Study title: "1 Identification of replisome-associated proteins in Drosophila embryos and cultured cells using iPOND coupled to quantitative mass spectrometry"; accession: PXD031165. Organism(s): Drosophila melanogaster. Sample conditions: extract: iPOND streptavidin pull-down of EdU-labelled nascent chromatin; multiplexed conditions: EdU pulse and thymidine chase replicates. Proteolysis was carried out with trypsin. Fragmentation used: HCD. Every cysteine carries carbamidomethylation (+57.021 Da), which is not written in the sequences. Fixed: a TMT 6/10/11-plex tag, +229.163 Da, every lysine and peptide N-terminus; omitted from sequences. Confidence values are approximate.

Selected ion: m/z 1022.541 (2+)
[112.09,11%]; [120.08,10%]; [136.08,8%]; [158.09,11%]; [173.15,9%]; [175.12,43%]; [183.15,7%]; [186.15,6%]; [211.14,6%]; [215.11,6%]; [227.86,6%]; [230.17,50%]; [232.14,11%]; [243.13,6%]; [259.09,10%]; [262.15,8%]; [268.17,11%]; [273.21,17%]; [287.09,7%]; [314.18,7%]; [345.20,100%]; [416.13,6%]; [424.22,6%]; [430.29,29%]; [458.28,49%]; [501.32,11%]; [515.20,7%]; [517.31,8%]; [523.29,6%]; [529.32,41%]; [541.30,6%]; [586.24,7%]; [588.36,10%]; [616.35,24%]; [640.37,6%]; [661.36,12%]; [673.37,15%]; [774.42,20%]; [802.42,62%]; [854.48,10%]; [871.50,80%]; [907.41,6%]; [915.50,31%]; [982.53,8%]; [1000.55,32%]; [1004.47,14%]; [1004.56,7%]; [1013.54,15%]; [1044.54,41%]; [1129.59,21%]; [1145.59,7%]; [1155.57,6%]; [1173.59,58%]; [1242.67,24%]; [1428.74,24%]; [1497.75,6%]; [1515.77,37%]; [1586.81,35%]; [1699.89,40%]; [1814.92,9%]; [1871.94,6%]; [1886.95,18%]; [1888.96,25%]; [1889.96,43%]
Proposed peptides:
1) DLASGEIEEPLGSSVVGR 0.99
Elemental formula: C84[13C]4H147N22[15N]O32
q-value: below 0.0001
Taxon: Drosophila melanogaster
Fragment annotation: 345.20: b1, 871.50: y9, 802.42: b6, 1173.59: b9, 230.17: whole tag, 458.28: b2, 175.12: y1, 1044.54: b8, 529.32: b3, 1699.89: y17, 1515.77: y15, 1586.81: y16, 1000.55: y10, 915.50: b7, 430.29: a2, 1242.67: y12, 1428.74: y14, 616.35: b4, 1129.59: y11, 774.42: a6, 1013.54: p-H2O 2+, 673.37: b5, 661.36: y7, 158.09: y1-NH3, 268.17: int(PLG), 112.09: imm(R-NH3), 232.14: y2, 501.32: a3, 854.48: y9-NH3, 588.36: a4, 259.09: int(EE), 982.53: y10-H2O, 517.31: y5, 1145.59: a9, 183.15: int(PL-CO), 314.18: y3-NH3, 211.14: int(PL), 243.13: int(EI), 1155.57: b9-H2O, 215.11: y2-NH3, 1497.75: y15-H2O, 541.30: int(PLGSSV)